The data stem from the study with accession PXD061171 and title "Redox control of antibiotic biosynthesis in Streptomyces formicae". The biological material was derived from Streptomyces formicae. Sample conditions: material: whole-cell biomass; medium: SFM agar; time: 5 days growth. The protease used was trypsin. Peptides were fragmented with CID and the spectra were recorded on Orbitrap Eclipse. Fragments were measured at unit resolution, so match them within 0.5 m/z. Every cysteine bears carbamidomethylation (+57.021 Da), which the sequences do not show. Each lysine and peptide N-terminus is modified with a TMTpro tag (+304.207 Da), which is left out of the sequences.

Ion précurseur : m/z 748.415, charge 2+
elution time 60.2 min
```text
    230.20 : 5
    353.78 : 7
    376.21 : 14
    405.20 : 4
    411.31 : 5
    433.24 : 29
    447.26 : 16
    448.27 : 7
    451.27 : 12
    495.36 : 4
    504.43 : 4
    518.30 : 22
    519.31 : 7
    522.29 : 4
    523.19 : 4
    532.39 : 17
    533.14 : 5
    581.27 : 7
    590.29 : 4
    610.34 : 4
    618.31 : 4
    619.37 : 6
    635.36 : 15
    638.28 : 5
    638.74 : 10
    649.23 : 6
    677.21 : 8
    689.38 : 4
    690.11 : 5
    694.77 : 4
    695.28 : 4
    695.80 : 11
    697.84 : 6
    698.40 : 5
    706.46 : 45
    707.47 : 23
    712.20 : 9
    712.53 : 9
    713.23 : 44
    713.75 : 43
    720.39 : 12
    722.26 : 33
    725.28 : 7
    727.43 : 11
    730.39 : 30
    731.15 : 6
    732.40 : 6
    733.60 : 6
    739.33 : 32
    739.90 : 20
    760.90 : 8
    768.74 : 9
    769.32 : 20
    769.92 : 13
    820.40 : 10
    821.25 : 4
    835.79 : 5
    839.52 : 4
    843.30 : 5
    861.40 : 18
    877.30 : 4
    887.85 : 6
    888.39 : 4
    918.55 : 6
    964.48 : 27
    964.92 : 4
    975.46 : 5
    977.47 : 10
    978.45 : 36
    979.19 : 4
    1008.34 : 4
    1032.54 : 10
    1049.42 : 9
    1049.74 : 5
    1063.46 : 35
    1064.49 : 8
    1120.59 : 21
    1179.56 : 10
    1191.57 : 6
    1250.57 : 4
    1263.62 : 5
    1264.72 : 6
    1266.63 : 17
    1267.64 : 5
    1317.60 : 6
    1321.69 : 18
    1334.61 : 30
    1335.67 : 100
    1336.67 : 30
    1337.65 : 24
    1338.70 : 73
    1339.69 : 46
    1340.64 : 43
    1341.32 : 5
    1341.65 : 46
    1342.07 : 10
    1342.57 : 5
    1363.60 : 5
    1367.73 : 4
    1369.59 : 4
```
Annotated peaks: 405.20 is a1; 433.24 is b1; 447.26 is y4-NH3; 448.27 is y4-NH3 isotope; 532.39 is b2 or y11++; 618.31 is y7-NH3; 619.37 is b3; 635.36 is y7; 720.39 is a4; 730.39 is b4-H2O; 739.33 is p-H2O++; 861.40 is b5; 918.55 is b6; 964.48 is y10; 975.46 is b7; 1032.54 is b8; 1063.46 is y11; 1064.49 is y11 isotope; 1179.56 is b9; 1250.57 is b10; 1321.69 is b11
Best match: QVSEIGGGFAAR
P(correct): 0.99
Matched intensity: 22%
Measured neutral mass: 1494.815 Da
Order not fixed by the main ion series: E4-I5